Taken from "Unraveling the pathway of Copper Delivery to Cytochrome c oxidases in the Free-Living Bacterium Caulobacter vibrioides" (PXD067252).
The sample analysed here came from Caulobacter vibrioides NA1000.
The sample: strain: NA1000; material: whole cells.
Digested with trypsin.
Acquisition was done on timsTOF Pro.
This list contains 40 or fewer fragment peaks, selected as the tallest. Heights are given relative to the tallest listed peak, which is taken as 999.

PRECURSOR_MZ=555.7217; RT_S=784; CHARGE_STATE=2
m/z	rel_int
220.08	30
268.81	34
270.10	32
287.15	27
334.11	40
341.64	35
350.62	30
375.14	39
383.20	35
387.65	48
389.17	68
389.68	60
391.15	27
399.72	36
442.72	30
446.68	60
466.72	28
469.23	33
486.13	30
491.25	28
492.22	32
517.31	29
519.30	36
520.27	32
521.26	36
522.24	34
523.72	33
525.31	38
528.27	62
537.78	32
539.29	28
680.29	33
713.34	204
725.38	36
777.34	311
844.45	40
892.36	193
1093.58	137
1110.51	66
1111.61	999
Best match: AM(+15.99)DPC(+57.02)TM(+15.99)PR (90%)
Modified residues: oxidation on M2, carbamidomethylation on C5 and oxidation on M7
Chemical formula: C42H71N13O16S3
Monoisotopic mass: 1109.4304 Da
Error: -1.4 ppm
Intensity explained: 30%
Backbone bonds with an ion: 3 of 8
Protein match: Xaa-pro aminopeptidase (CCNA_01593, A0A0H3C8H0)
Organism: Caulobacter vibrioides
Neutral mass: 1109.429 Da
Residues whose order the peaks leave open: A1-M2, C5-R9
Ions assigned: 334.11 b3; 389.17 y6^2; 446.68 y7^2; 523.72 precursor-CH4SO^2; 680.29 y5; 713.34 y6-CH4SO; 777.34 y6; 892.36 y7